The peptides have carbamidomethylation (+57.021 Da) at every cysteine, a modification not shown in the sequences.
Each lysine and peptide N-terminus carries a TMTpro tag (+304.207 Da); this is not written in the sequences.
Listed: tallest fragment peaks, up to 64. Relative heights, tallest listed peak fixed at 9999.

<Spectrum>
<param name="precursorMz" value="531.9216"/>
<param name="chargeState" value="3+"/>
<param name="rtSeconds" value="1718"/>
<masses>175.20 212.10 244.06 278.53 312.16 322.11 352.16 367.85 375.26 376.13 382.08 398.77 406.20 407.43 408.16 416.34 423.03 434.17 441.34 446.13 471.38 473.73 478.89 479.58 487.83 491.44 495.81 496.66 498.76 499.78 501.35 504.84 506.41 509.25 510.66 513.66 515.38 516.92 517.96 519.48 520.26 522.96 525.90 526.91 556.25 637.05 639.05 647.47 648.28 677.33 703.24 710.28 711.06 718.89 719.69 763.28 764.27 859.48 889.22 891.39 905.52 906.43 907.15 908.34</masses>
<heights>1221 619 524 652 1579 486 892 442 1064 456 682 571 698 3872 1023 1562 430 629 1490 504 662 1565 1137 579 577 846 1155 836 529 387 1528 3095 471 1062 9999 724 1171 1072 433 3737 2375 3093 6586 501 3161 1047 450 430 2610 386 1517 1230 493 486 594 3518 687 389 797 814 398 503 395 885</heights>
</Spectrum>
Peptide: TLEDQM[+15.9949]N[+0.9840]EHR - firm
Precursor mass error: +0.3 ppm; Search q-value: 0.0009; Species: Homo sapiens; Measured neutral mass: 1592.743 Da
Labelled peaks:
  175.20 y1
  312.16 y2
  352.16 y5²⁺
  406.20 b1
  416.34 y6²⁺
  441.34 y3
  473.73 y7²⁺
  491.44 a2
  501.35 b2-H2O
  510.66 b6-H2O²⁺
  519.48 b2
  525.90 precursor-H2O³⁺
  556.25 y4
  648.28 b3
  703.24 y5
  710.28 b9²⁺
  763.28 b4
  764.27 b4 13C
  891.39 b5

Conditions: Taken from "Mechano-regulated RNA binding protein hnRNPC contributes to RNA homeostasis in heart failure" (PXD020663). The origin of the sample is Homo sapiens. The study asks how extracellular matrix remodelling in heart failure changes the RNA-binding protein hnRNPC, its localisation to the sarcomeric Z-disk, and alternative splicing. The proteomics part uses hnRNPC immunoprecipitation and TMT-labelled quantitative proteomics. Proteolysis was carried out with trypsin. Instrument: Orbitrap Fusion Lumos; fragmentation: CID. Fragments were measured at unit resolution, so match them within 0.5 m/z.